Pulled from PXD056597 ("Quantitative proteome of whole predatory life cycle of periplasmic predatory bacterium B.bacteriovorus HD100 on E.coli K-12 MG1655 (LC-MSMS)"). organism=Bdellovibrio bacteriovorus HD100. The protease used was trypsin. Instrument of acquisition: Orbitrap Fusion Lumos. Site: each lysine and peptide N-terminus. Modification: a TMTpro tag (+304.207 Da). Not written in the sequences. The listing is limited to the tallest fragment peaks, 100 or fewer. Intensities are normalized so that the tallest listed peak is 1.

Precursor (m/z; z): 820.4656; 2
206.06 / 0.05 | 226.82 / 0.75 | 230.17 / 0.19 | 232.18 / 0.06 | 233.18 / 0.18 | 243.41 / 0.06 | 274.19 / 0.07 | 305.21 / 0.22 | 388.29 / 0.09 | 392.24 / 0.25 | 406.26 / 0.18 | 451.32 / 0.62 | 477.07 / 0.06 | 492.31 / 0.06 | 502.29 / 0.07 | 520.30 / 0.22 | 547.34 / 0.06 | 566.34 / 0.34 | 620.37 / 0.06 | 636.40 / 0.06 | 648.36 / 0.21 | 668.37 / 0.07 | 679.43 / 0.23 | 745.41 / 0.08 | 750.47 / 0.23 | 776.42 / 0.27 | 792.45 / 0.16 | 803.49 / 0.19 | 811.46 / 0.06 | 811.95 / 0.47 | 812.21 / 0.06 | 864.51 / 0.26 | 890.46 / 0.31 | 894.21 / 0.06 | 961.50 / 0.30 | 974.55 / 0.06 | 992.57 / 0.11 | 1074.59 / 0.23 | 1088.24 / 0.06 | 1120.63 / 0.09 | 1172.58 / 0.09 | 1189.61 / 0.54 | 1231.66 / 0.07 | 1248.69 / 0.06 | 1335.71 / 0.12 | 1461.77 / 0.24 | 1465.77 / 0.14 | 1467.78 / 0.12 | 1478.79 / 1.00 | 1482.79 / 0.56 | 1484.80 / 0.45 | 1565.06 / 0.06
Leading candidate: SQQQNALDK
Est. probability: 99%
Close rivals: nothing close
Formula: C57[13C]14H120N16[15N]4O23 | Monoisotopic mass: 1638.9186 Da | Error: -1.2 ppm | Backbone bonds with an ion: 8 of 8 | From protein: TonB-like protein (Bd0180, Q6MRB1) | Position in protein: 132-140 | Taxon: Bdellovibrio bacteriovorus | Observed mass: 1638.917 Da | Stretches of unproven order: none
Peak identities:
305.21	whole tag
392.24	b1
451.32	y1
492.31	a2
502.29	b2-H2O
520.30	b2
566.34	y2
620.37	a3
648.36	b3
679.43	y3
750.47	y4
776.42	b4
811.46	precursor-H2O 2+
811.95	precursor-NH3 2+
864.51	y5
890.46	b5
961.50	b6
992.57	y6
1074.59	b7
1120.63	y7
1172.58	b8-NH3
1189.61	b8
1231.66	y8-NH3
1248.69	y8